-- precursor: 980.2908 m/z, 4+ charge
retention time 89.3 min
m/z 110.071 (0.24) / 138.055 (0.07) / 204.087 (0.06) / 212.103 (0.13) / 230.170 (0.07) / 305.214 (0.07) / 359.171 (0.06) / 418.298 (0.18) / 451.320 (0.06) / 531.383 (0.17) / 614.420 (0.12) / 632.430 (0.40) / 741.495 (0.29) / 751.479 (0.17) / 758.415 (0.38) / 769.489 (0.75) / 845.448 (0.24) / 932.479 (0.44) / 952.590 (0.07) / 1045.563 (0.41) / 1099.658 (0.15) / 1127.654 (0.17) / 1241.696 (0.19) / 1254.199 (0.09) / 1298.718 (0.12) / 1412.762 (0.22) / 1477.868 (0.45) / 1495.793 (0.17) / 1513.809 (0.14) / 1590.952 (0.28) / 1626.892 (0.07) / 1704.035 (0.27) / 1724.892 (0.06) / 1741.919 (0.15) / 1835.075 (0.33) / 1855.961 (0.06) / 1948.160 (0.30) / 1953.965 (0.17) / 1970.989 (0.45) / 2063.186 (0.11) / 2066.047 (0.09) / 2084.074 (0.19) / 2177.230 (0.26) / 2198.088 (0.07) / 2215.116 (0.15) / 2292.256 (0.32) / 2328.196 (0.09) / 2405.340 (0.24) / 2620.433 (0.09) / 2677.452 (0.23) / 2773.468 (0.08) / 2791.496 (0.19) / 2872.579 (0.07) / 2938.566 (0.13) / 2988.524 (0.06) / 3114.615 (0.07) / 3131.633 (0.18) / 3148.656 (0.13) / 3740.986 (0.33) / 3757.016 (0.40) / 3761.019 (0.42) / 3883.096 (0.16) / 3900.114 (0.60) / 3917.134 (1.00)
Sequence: [+304.2071]-IITHPNFNGNTLDNDIMLIK[+304.2071]LSSPATLNSR (0.99)
Monoisotopic mass: 3917.1330 Da
Precursor mass error: +0.3 ppm
Explained intensity: 74%
Cleavages seen: 22 of 29
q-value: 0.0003
Protein match: Trypsin (P00761)
Location: 78-107
Neutral mass: 3917.134 Da
Explained peaks:
769.49,b4
1970.99,b15
1477.87,y11
932.48,y9
1045.56,y10
632.43,b3
758.42,y7
1835.08,y14
2292.26,y18
1948.16,y15
741.50,a4
1590.95,y12
1704.04,y13
2177.23,y17
845.45,y8
110.07,Imm-H
2405.34,y19
2677.45,y22
1412.76,b10
1241.70,b8
2084.07,b16
2791.50,y23
418.30,b1
3131.63,y26-H2O
1953.97,b15-NH3
1495.79,b11-H2O
531.38,b2
1127.65,b7
751.48,b4-H2O
1741.92,b13
1099.66,a7
2215.12,b17
1513.81,b11
212.10,internal PN
2938.57,y24
1298.72,b9
614.42,b3-H2O
2063.19,y16
2620.43,y21
2066.05,b16-H2O
2328.20,b18
2773.47,y23-H2O
1626.89,b12
2198.09,b17-NH3
305.21,cleaved tag
1855.96,b14
1724.89,b13-NH3
359.17,y3-NH3

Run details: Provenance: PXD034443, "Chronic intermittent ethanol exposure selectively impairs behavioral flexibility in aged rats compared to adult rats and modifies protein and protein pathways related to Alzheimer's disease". In terms of species, the sample is from Rattus norvegicus. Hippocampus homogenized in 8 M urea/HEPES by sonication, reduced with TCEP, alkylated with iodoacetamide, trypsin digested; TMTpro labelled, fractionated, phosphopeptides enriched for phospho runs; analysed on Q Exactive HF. Sample details: material: hippocampus; time: aged (70 weeks old at start); tmt mix: ethanol gavage and water gavage rats; fraction: 15. Enzymatic digestion was performed using trypsin. Data acquired on Q Exactive HF.